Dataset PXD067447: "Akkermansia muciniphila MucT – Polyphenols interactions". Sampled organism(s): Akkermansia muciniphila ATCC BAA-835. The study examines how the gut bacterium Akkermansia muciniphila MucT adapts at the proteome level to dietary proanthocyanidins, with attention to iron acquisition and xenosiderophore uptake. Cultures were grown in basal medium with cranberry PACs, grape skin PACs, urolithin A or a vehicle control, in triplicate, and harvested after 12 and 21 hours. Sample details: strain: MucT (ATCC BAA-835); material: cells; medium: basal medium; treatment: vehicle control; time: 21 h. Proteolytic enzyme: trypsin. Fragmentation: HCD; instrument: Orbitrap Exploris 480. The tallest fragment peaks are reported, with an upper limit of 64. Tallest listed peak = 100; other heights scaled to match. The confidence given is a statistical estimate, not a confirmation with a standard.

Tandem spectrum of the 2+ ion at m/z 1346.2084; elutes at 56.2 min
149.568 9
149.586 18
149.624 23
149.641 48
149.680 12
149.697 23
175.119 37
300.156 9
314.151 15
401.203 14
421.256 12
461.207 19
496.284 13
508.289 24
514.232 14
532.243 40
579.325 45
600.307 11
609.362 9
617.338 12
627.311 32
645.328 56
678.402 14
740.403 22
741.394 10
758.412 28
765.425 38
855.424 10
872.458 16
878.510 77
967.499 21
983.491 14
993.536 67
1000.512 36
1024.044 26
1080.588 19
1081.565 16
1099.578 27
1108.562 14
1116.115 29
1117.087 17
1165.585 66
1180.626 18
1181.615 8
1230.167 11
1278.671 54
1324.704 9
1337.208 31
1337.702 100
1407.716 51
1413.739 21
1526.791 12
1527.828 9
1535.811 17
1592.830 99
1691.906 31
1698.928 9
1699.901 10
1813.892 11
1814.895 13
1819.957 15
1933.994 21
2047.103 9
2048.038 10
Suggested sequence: MTVEALLNQVGKELGDDISVASFVR
Reliability: high
Mods: none; Formula: C117H195N31O39S; Precursor error: +2.7 ppm; Explained intensity: 83%; Cleavages seen: 21 of 24; Protein match: Elongation factor Ts (tsf, B2UPX5); Observed mass: 2690.402 Da; Residues whose order the peaks leave open: M1-T2, S19-V20, F23-V24
Labelled peaks: [(175.12, "y_1"), (300.16, "internal-VEA"), (314.15, "b_3-H2O"), (401.20, "internal-TVEA"), (421.26, "y_3"), (461.21, "b_4"), (508.29, "y_4"), (514.23, "b_5-H2O"), (532.24, "b_5"), (579.33, "y_5"), (617.34, "a_6"), (627.31, "b_6-H2O"), (645.33, "b_6"), (740.40, "b_7-H2O"), (758.41, "b_7"), (765.43, "y_7"), (855.42, "b_8-NH3"), (872.46, "b_8"), (878.51, "y_8"), (967.50, "y_18^2+"), (983.49, "b_9-NH3"), (993.54, "y_9"), (1000.51, "b_9"), (1024.04, "y_19^2+"), (1080.59, "y_20^2+"), (1081.57, "b_10-H2O"), (1099.58, "b_10"), (1108.56, "y_10"), (1116.12, "y_21^2+"), (1165.59, "y_11"), (1180.63, "y_22^2+"), (1230.17, "y_23^2+"), (1278.67, "y_12"), (1337.21, "parent-H2O^2+"), (1337.70, "parent-NH3^2+"), (1407.72, "y_13"), (1413.74, "b_13"), (1535.81, "y_14"), (1592.83, "y_15"), (1691.91, "y_16"), (1813.89, "b_17"), (1814.90, "b_17 13C"), (1819.96, "y_17"), (1933.99, "y_18")]